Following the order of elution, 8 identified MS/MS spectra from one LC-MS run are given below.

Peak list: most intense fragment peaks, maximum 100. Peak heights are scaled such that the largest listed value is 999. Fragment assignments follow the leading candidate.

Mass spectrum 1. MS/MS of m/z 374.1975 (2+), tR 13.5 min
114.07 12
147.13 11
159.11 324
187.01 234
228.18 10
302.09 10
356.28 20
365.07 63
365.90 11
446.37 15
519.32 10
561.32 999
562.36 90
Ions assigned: 147.13 [y(1) +K], 561.32 [y(5)], 187.01 [b(2) +SV], 159.11 [a(2)], 365.07 [precursor-H2O(2+)], 562.36 [y(5) isotope]
Match: SVDEVAK - 0.95
Elemental formula: C31H54N8O13
Explained intensity: 95%
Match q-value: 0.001
Taxon: Butyrivibrio fibrisolvens

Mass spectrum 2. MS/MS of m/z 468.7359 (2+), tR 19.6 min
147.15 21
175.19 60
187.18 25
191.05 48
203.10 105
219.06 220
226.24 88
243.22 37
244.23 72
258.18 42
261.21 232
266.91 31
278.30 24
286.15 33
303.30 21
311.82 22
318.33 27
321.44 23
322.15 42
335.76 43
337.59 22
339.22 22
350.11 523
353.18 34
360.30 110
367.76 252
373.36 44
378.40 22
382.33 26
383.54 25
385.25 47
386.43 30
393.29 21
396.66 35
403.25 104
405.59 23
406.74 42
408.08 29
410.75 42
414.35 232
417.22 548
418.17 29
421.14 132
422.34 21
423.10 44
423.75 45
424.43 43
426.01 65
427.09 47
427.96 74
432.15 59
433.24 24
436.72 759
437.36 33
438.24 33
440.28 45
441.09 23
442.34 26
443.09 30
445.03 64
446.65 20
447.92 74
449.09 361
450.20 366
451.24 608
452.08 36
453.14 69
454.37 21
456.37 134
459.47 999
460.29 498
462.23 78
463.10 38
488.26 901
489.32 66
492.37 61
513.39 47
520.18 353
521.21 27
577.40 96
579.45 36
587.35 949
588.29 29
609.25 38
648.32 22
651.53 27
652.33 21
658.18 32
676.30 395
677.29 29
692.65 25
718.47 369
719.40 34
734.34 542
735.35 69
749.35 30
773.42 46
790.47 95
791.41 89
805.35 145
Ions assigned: 147.15 [y(1) +K], 261.21 [y(2) +N], 360.30 [y(3) +V], 417.22 [y(4) +G], 488.26 [y(5) +A], 587.35 [y(6) +V], 734.34 [y(7) +M(ox)], 367.76 [y(7)(2+)], 805.35 [y(8) +A], 403.25 [y(8)(2+)], 203.10 [b(2) +MA], 350.11 [b(3) +M(ox)], 449.09 [b(4) +V], 520.18 [b(5) +A], 676.30 [b(7) +GV], 790.47 [b(8) +N], 322.15 [a(3)], 421.14 [a(4)], 459.47 [precursor-H2O(2+)], 418.17 [y(4) isotope], 489.32 [y(5) isotope], 521.21 [b(5) isotope], 588.29 [y(6) isotope], 677.29 [b(7) isotope], 735.35 [y(7) isotope]
Match: MAM(ox)VAGVNK - 0.98
Elemental formula: C38H69N11O12S2
Explained intensity: 55%
Taxon: Butyrivibrio fibrisolvens

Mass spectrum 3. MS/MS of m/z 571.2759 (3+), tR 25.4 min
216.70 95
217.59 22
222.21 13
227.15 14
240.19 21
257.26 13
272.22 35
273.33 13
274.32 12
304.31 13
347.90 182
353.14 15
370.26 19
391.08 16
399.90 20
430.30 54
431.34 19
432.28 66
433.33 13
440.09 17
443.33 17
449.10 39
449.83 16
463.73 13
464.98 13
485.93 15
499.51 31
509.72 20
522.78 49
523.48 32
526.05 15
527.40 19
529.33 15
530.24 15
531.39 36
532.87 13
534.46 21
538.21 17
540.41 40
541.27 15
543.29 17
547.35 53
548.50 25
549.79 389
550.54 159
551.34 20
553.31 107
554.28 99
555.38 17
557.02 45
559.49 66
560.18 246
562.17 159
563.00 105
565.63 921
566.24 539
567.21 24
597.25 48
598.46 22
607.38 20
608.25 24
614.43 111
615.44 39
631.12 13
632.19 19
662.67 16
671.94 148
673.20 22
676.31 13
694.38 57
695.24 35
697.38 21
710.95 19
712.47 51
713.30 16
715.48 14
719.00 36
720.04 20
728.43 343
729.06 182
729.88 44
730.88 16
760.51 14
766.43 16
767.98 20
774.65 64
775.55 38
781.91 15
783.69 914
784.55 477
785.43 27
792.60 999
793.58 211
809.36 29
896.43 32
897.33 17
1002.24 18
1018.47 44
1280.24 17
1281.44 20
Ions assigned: 432.28 [y(3) +REK], 216.70 [y(3)(2+)], 547.35 [y(4) +D], 694.38 [y(5) +F], 347.90 [y(5)(2+)], 809.36 [y(6) +D], 896.43 [y(7) +S], 549.79 [y(9)(2+) +TT], 607.38 [y(10)(2+) +D], 671.94 [y(11)(2+) +E], 728.43 [y(12)(2+) +I], 792.60 [y(13)(2+) +Q], 614.43 [b(5)], 1018.47 [b(9)], 509.72 [b(9)(2+)], 719.00 [b(12)(2+) +FDR], 783.69 [b(13)(2+) +E], 240.19 [b(2)-NH3], 597.25 [b(5)-NH3], 697.38 [b(6)-H2O], 565.63 [precursor-H2O(3+)], 433.33 [y(3) isotope], 548.50 [y(4) isotope], 615.44 [b(5) isotope], 897.33 [y(7) isotope]
Match: KQIEDTTSDFDREK - 0.99
Elemental formula: C71H114N20O29
Explained intensity: 55%
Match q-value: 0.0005
Taxon: Butyrivibrio fibrisolvens

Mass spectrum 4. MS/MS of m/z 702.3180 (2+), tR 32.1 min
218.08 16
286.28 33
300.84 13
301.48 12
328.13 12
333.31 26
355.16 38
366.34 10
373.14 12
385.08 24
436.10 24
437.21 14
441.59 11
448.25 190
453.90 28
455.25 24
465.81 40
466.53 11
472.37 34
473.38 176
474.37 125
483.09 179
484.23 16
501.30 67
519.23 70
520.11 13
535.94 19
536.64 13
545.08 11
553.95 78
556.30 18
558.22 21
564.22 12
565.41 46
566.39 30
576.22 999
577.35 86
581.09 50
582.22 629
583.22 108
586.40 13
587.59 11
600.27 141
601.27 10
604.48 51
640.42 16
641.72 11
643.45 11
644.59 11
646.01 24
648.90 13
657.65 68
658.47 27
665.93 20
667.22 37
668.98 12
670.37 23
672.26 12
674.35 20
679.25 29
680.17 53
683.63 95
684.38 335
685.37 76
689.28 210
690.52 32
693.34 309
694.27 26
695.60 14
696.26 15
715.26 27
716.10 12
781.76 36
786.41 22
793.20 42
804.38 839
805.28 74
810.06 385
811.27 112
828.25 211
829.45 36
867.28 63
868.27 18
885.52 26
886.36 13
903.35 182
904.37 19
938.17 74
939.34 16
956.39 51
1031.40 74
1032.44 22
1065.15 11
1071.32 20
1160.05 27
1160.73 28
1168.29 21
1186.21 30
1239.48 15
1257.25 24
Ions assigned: 448.25 [y(4)], 519.23 [y(5) +A], 576.22 [y(6) +G], 689.28 [y(7) +I], 804.38 [y(8) +D], 903.35 [y(9) +V], 1031.40 [y(10) +Q], 600.27 [b(5)], 715.26 [b(6) +D], 828.25 [b(7) +I], 956.39 [b(9) +GA], 1071.32 [b(10) +D], 558.22 [y(6)-H2O], 786.41 [y(8)-H2O], 355.16 [b(3)-H2O], 483.09 [b(4)-H2O], 582.22 [b(5)-H2O], 867.28 [b(8)-H2O], 693.34 [precursor-H2O(2+)], 484.23 [b(4)-H2O isotope], 520.11 [y(5) isotope], 577.35 [y(6) isotope], 601.27 [b(5) isotope], 716.10 [b(6) isotope], 805.28 [y(8) isotope], 829.45 [b(7) isotope], 904.37 [y(9) isotope], 1032.44 [y(10) isotope]
Match: ENEQVDIGADDAK - 0.99
Elemental formula: C56H90N16O26
Explained intensity: 60%
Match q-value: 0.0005
Taxon: Butyrivibrio fibrisolvens

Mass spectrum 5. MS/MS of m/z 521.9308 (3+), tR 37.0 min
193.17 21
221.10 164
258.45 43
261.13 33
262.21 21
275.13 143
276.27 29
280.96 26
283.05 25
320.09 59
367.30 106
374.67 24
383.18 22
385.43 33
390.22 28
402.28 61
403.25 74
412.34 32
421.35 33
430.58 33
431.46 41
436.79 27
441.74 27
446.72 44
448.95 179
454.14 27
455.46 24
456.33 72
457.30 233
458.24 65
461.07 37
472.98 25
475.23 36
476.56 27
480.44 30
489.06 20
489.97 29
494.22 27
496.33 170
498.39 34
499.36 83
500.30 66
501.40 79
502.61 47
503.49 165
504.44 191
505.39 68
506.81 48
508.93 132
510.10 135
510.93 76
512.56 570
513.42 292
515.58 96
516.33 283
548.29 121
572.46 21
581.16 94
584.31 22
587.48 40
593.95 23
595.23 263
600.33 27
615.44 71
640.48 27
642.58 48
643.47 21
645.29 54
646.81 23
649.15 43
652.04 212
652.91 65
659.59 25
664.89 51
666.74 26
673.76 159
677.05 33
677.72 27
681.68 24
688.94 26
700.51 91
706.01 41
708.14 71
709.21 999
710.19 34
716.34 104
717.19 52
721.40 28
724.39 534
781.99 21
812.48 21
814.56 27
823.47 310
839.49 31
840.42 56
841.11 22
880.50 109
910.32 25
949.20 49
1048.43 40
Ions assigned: 275.13 [y(3) +GAK], 403.25 [y(4) +Q], 516.33 [y(5) +I], 615.44 [y(6) +V], 508.93 [y(10)(2+)], 548.29 [b(5)], 1048.43 [b(10)], 581.16 [b(11)(2+) +I], 673.76 [b(13)(2+) +QG], 709.21 [b(14)(2+) +A], 499.36 [y(5)-NH3], 716.34 [y(14)-H2O(2+)], 700.51 [b(14)-H2O(2+)]
Match: NGNYVTGDQVIQGAK - 0.99
Elemental formula: C66H106N20O24
Explained intensity: 27%
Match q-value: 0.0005
Taxon: Butyrivibrio fibrisolvens

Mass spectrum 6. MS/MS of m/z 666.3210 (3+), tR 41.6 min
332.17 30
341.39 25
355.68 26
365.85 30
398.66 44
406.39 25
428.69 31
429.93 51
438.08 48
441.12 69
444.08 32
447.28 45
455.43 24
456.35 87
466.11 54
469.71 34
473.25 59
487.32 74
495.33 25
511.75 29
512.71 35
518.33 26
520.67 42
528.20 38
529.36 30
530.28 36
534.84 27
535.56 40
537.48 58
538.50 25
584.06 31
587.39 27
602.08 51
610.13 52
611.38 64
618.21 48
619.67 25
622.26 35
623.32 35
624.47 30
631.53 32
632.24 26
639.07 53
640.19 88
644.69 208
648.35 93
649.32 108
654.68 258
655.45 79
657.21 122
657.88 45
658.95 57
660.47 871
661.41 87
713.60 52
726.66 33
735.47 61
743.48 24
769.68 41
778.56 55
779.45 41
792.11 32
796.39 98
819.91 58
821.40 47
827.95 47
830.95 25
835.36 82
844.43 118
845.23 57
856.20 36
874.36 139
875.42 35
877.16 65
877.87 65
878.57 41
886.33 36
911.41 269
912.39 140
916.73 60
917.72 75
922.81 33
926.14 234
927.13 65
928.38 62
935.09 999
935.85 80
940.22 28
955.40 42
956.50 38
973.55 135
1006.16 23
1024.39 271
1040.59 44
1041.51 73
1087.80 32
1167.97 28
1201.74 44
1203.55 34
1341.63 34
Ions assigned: 528.20 [y(4)], 796.39 [y(6) +MH], 911.41 [y(7) +D], 456.35 [y(7)(2+)], 1024.39 [y(8) +I], 935.09 [y(17)(2+)], 874.36 [b(9)], 973.55 [b(10) +V], 1201.74 [b(12) +ID], 844.43 [b(16)(2+)], 648.35 [y(5)-NH3], 835.36 [b(16)-H2O(2+)], 926.14 [b(17)(2+) or y(17)-H2O(2+)], 660.47 [precursor-H2O(3+)], 875.42 [b(9) isotope], 912.39 [y(7) isotope]
Match: KDGGTLTSNVIDMHSMYK - 0.99
Elemental formula: C84H137N23O29S2
Explained intensity: 46%
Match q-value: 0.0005
Taxon: Butyrivibrio fibrisolvens

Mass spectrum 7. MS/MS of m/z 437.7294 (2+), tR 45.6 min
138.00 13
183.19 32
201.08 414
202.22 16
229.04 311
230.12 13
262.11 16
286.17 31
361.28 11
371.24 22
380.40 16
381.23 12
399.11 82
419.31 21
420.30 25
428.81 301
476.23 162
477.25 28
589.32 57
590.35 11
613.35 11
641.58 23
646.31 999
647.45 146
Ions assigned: 262.11 [y(2) +DK], 476.23 [y(4) +DV], 589.32 [y(5) +I], 646.31 [y(6) +G], 229.04 [b(2) +DL], 286.17 [b(3) +G], 399.11 [b(4) +I], 613.35 [b(6) +DV], 201.08 [a(2)], 428.81 [precursor-H2O(2+)], 477.25 [y(4) isotope], 590.35 [y(5) isotope], 647.45 [y(6) isotope]
Match: DLGIDVDK - 0.99
Elemental formula: C37H63N9O15
Explained intensity: 93%
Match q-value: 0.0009
Taxon: Butyrivibrio fibrisolvens

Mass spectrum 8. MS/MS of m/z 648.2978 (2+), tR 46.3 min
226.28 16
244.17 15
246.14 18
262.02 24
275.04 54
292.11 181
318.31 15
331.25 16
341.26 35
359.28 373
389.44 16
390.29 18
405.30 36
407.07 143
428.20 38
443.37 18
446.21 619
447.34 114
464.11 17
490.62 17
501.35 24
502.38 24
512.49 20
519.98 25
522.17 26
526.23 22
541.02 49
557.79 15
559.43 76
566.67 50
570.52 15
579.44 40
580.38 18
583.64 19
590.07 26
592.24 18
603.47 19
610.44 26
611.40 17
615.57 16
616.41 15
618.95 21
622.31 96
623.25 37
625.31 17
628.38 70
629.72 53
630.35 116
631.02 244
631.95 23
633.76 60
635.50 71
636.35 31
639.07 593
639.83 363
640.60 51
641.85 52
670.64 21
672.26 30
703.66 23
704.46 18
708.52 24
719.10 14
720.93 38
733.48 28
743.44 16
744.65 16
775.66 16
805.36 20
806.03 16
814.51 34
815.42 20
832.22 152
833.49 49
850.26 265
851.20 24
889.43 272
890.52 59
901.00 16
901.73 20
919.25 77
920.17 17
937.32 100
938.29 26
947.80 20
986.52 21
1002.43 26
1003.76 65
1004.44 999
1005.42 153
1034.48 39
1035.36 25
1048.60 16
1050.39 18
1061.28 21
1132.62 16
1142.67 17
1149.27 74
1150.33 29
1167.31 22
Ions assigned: 262.02 [y(2) +DK], 359.28 [y(3) +P], 446.21 [y(4) +S], 889.43 [y(8)], 1004.44 [y(9) +D], 292.11 [b(2) +YQ], 407.07 [b(3) +D], 850.26 [b(7)], 937.32 [b(8) +S], 1034.48 [b(9) +P], 428.20 [y(4)-H2O], 628.38 [y(6)-H2O], 814.51 [y(7)-H2O], 986.52 [y(9)-H2O], 275.04 [b(2)-NH3], 622.31 [a(5)], 832.22 [y(7) or b(7)-H2O], 639.07 [precursor-H2O(2+)], 447.34 [y(4) isotope], 851.20 [b(7) isotope], 890.52 [y(8) isotope], 938.29 [b(8) isotope], 1005.42 [y(9) isotope], 1035.36 [b(9) isotope]
Match: YQDGWSISPDK - 0.99
Elemental formula: C58H82N14O20
Explained intensity: 62%
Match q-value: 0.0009
Taxon: Butyrivibrio fibrisolvens

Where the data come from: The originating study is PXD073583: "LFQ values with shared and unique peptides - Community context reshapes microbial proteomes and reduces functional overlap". Sample details: medium: YCFA medium. Digestion was done with trypsin. Fragmentation by CID. The fragment scans are low resolution (about ±0.5 m/z).